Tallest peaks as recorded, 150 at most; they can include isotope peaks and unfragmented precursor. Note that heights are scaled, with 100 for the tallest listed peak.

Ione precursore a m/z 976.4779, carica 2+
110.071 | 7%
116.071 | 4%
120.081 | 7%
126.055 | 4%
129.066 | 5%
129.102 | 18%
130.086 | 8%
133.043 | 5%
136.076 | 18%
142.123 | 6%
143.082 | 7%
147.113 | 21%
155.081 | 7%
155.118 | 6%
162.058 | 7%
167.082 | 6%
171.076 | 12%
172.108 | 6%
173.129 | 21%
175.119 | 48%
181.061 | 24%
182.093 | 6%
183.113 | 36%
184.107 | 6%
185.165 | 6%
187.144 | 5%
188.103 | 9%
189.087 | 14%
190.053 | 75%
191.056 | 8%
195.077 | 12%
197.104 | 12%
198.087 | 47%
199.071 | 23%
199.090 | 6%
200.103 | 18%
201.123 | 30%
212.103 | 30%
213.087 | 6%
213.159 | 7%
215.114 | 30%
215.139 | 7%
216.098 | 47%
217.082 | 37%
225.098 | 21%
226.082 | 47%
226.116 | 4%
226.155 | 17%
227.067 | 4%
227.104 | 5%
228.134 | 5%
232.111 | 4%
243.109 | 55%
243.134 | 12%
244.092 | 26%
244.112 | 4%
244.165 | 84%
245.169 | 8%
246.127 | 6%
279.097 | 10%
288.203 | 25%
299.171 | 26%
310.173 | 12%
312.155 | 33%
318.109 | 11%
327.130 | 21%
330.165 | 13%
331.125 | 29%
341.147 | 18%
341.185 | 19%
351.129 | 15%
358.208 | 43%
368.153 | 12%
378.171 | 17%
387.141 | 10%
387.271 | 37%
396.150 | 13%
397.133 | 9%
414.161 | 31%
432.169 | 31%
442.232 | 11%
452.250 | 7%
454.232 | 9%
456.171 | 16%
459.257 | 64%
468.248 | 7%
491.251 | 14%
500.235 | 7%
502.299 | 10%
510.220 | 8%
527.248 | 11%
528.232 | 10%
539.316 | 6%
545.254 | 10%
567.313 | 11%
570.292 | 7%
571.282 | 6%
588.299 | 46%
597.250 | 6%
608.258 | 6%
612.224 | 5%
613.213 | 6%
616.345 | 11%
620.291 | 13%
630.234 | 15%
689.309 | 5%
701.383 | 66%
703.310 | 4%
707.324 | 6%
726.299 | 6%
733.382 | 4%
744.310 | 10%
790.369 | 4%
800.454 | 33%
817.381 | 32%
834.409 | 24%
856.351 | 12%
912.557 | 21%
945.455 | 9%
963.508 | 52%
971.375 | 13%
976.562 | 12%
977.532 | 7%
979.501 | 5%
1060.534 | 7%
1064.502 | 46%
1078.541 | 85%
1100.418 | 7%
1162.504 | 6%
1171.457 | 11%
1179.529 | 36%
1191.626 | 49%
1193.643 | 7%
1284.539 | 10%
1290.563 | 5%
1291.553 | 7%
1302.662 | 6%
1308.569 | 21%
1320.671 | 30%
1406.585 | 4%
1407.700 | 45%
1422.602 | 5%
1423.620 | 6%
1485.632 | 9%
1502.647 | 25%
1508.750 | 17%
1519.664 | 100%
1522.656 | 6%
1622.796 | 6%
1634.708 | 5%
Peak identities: y9 = 1078.541 | y2 = 244.165 | y6 = 701.383 | y4 = 459.257 | y8 = 963.508 | y10 = 1191.626 | y5 = 588.299 | y12 = 1407.700 | y3 = 358.208 | b2-H2O = 183.113 | b3-H2O = 312.155 | y7 = 800.454 | int(SENT) = 432.169 | b2 = 201.123 | y11 = 1320.671 | int(SEN) = 331.125 | y1 = 147.113 | a2 = 173.129 | y3-NH3 = 341.185 | y1-H2O = 129.102 | Y immonium = 136.076 | y13 = 1508.750 | y2-H2O = 226.155 | int(IDYV) = 491.251 | b3 = 330.165 | b5-H2O = 527.248 | y4-NH3 = 442.232 | b5 = 545.254 | b7-NH3 = 744.310 | b5-NH3 = 528.232 | y1-NH3 = 130.086 | y2 iso1 = 245.169 | y5-H2O = 570.292 | y9-H2O = 1060.534 | y11-H2O = 1302.662 | y14 = 1622.796
Candidate sequences:
1) ISENTSEIDYVLETNPK: 99%
Modified residues: none | Elemental formula: C84H134N20O33 | Monoisotopic mass: 1950.9422 Da | Backbone bonds with an ion: 15 of 16 | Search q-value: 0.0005 | Specificity: one end was not made by the enzyme | Order not fixed by the main ion series: I1-S2

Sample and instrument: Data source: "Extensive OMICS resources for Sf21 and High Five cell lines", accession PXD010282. The study covers Spodoptera frugiperda and Trichoplusia ni. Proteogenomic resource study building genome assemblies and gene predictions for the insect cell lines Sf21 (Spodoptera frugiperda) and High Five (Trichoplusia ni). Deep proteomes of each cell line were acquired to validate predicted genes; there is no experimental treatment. Experimental condition: strain: Sf21; material: cells; extract: tryptic peptides, high pH reversed-phase prefractionated; method: MaxQuant Andromeda peak list, HCD FTMS. Cleaved with trypsin. Where isotope peaks gave a fragment's charge, it was converted to its singly charged m/z.